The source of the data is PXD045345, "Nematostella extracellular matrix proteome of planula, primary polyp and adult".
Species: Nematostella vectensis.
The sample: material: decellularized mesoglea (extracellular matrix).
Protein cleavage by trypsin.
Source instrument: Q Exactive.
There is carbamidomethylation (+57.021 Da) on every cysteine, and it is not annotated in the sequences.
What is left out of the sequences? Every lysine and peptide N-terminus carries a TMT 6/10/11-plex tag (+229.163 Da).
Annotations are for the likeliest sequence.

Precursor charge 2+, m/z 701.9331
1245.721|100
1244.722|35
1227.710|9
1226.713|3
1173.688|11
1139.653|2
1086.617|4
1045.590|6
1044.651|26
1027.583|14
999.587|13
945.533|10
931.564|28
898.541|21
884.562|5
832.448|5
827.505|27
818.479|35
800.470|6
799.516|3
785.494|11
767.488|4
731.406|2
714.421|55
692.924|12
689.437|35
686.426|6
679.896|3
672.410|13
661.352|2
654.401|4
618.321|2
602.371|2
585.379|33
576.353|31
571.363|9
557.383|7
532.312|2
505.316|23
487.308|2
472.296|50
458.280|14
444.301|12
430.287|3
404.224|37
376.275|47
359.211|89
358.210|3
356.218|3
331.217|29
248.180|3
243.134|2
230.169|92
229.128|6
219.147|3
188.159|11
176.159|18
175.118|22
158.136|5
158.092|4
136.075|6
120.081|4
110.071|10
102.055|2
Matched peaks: 376.275 = y1, 505.316 = y2, 576.353 = y3, 689.437 = y4, 818.479 = y5, 931.564 = y6, 1044.651 = y7, 359.211 = b1, 472.296 = b2, 585.379 = b3, 714.421 = b4, 827.505 = b5, 898.541 = b6, 1027.583 = b7, 487.308 = y2-H2O, 672.410 = y4-NH3, 800.470 = y5-H2O, 331.217 = a1, 444.301 = a2, 557.383 = a3, 686.426 = a4, 799.516 = a5, 999.587 = a7, 692.924 = prec-H2O 2+, 243.134 = internal IE, 356.218 = internal LIE, 102.055 = imm. E, 230.169 = tag ion
ID: ELIELAEK
Estimated probability: 99%
PTMs: only the fixed ones; Molecular formula: C58[13C]8H113N11[15N]2O19; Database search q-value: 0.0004; Protein match: CAP-Gly domain-containing protein (NEMVEDRAFT_v1g129078, A7SRR5); Position in protein: 290-297; Observed mass: 1401.852 Da; Residues whose order the peaks leave open: none